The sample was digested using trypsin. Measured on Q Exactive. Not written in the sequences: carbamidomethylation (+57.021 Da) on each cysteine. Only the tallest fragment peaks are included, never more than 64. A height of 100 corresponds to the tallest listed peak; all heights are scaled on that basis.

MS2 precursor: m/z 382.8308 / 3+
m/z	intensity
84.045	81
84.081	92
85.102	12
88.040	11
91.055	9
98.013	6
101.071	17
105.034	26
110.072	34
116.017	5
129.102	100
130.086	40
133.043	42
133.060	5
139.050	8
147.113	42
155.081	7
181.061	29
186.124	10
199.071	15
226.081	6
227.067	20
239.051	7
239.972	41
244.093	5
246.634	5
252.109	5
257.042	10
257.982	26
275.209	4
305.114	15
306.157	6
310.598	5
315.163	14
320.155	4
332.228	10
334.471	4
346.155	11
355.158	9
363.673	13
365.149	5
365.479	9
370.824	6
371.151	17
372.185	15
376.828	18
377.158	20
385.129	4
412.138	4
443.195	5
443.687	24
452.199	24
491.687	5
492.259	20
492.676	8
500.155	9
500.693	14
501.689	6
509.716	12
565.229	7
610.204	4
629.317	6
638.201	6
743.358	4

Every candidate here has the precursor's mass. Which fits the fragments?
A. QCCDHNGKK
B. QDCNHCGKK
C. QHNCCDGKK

Chosen: B (QDCNHCGKK). Per candidate, the matched b and y ions number 5 for A, 13 for B and 5 for C.

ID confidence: 99%
Assigned peaks: 147.113 y1, 275.209 y2, 332.228 y3, 492.259 y4, 246.634 y4++, 629.317 y5, 315.163 y5++, 743.358 y6, 372.185 y6++, 452.199 y7++, 509.716 y8++, 244.093 b2, 500.693 b8++, 129.102 y1-H2O, 130.086 y1-NH3, 363.673 y6-NH3++, 443.687 y7-NH3++, 226.081 b2-H2O, 227.067 b2-NH3, 500.155 b4-H2O, 638.201 b5-NH3, 491.687 b8-H2O++, 101.071 a1, 376.828 prec-H2O+++, 377.158 prec-NH3+++, 346.155 int(CGK), 412.138 int(CNH), 84.045 immonium Q-NH3, 84.081 immonium K-NH3, 88.040 immonium D, 110.072 immonium H, 133.043 immonium C(cam)